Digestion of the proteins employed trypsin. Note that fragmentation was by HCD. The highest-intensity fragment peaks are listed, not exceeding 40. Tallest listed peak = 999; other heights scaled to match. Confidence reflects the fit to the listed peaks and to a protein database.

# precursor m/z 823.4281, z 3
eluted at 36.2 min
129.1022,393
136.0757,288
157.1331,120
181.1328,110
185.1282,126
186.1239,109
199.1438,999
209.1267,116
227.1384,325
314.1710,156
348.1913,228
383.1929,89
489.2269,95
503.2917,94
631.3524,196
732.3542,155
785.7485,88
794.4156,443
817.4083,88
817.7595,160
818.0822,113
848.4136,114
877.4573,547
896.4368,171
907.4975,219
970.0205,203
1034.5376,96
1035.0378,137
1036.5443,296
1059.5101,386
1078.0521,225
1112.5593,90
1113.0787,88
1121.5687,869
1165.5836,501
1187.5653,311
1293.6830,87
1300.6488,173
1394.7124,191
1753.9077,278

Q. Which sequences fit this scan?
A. [Acetyl]-ALSSEGKPYVTKEELYQNLTR
P(correct): 0.99
Also possible: none close

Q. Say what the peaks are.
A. 136.0757 immonium Y | 186.1239 y3-H2O++ | 199.1438 a2 | 209.1267 b2-H2O | 227.1384 b2 | 314.1710 b3 | 383.1929 b4-H2O | 503.2917 y4 | 631.3524 y5 | 785.7485 y20+++ | 794.4156 y6 | 877.4573 y14++ | 907.4975 y7 | 970.0205 y16++ | 1034.5376 y17++ | 1035.0378 y17++ isotope | 1036.5443 y8 | 1078.0521 y18++ | 1112.5593 y19-H2O++ | 1121.5687 y19++ | 1165.5836 y9 | 1293.6830 y10 | 1394.7124 y11 | 1753.9077 y14